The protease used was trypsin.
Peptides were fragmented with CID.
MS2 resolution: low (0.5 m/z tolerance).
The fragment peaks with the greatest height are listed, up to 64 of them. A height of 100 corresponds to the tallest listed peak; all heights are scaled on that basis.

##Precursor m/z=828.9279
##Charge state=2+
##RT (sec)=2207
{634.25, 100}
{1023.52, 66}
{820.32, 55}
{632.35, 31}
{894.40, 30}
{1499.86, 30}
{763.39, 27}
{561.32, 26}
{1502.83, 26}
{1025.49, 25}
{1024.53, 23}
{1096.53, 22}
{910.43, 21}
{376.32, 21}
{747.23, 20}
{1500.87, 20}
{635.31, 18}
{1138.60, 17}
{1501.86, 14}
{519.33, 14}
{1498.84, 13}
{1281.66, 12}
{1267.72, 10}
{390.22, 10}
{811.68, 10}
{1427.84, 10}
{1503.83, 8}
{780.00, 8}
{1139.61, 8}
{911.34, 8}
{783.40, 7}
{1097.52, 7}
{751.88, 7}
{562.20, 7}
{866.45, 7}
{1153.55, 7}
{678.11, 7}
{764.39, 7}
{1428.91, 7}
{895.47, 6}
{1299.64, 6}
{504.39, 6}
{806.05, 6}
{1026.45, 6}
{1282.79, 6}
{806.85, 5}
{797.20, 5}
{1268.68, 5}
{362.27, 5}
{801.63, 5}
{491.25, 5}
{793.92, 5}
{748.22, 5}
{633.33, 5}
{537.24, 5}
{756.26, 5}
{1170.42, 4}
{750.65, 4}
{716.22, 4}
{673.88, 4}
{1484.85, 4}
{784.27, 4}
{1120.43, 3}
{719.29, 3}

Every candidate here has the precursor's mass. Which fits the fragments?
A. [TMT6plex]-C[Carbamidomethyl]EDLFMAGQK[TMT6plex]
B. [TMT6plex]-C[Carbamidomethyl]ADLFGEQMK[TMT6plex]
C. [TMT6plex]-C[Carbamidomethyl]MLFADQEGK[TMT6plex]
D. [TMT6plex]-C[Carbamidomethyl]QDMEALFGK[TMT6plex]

Option A. The matched b and y ions number 18 for A, 7 for B, 7 for C and 9 for D.

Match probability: 0.99
Annotated peaks: {"634.25": "b3", "1023.52": "y7", "820.32": "parent-H2O++", "632.35": "y4", "894.40": "b5", "763.39": "y5", "561.32": "y3", "1025.49": "b6", "1024.53": "y7 isotope", "1096.53": "b7", "910.43": "y6", "376.32": "y1", "747.23": "b4", "635.31": "b3 isotope", "1138.60": "y8", "519.33": "b2", "1281.66": "b9", "1267.72": "y9", "390.22": "b1", "1139.61": "y8 isotope", "911.34": "y6 isotope", "1097.52": "b7 isotope", "562.20": "y3 isotope", "866.45": "a5", "1153.55": "b8", "764.39": "y5 isotope", "895.47": "b5 isotope", "504.39": "y2", "1026.45": "b6 isotope", "1282.79": "b9 isotope", "1268.68": "y9 isotope", "362.27": "a1", "491.25": "a2", "748.22": "b4 isotope", "633.33": "y4 isotope", "719.29": "a4"}